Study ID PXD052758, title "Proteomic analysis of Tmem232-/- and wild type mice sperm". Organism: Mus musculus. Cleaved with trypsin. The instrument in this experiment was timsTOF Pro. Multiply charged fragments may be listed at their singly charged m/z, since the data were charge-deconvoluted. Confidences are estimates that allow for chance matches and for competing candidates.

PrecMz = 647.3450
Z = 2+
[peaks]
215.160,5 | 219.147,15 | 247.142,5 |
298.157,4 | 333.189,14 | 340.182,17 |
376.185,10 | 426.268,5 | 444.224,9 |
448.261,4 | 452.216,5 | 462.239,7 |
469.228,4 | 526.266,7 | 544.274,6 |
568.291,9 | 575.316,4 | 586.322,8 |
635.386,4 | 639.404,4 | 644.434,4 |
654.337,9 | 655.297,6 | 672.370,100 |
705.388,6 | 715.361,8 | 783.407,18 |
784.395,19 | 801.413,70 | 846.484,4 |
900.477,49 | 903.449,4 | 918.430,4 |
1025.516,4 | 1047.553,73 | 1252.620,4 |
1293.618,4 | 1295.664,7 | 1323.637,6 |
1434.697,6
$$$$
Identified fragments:
333.189: y2
462.239: y3
575.316: y4
672.370: y5
801.413: y6
900.477: y7
1047.553: y8
247.142: b2
444.224: y3-18
783.407: y6-18
784.395: y6-17
219.147: a2
340.182: int(EPL)
376.185: int(FVE)
469.228: int(EPLE)
526.266: int(PLEW)
Likeliest peptide: FVFVEPLEWK
How sure: very strong, 99%
Mods: none | Molecular formula: C66H92N12O15 | Calculated monoisotopic mass: 1292.6805 Da | Matched intensity: 76% | Source protein: Outer dynein arm-docking complex subunit 2 (Odad2, B2RY50)